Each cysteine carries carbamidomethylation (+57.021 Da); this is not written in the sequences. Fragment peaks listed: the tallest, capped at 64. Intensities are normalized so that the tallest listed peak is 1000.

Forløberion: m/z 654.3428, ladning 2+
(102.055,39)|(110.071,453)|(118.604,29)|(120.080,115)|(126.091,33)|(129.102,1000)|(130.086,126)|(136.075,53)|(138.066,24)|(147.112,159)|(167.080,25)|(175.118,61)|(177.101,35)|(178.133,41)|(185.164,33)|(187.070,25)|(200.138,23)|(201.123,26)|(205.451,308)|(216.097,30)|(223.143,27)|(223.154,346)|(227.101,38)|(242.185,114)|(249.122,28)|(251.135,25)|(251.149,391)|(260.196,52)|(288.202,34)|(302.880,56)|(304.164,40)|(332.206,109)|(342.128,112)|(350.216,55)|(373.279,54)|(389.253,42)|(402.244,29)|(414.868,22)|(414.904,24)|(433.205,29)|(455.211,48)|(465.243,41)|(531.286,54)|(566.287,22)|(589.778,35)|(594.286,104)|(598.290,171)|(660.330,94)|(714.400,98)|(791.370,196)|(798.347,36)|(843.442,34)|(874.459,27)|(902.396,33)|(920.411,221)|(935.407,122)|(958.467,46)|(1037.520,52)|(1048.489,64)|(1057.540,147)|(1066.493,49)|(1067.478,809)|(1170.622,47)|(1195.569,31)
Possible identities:
1) HLVDEPQ[+0.9840]N[+0.9840]LIK | firm
Elemental formula: C58H94N14O20
Monoisotopic mass: 1306.6769 Da
Error: -4.5 ppm
Intensity explained: 55%
Bonds covered: 8 of 10
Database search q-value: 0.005
Source protein: Albumin (ALB, P02769)
Taxon: Bos taurus
Observed mass: 1306.671 Da
Order not shown by the fragments: P6-N8
Fragment ions: 102.055 = E immonium; 110.071 = H immonium; 129.102 = y1-H2O; 130.086 = y1-NH3; 147.112 = y1; 223.154 = a2; 242.185 = y2-H2O; 251.149 = b2; 260.196 = y2; 332.206 = b3-H2O; 342.128 = int DEP; 350.216 = b3; 373.279 = y3; 455.211 = int PQ[+0.9840]N[+0.9840]L; 465.243 = b4; 566.287 = a5; 594.286 = b5; 714.400 = y6; 843.442 = y7; 935.407 = b8; 958.467 = y8; 1048.489 = b9; 1057.540 = y9; 1170.622 = y10

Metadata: Organism: Mus musculus. Sample conditions: treatment: anti-DBT antibody pull-down. The sample was digested using trypsin. Instrument: Q Exactive (fragmentation by HCD).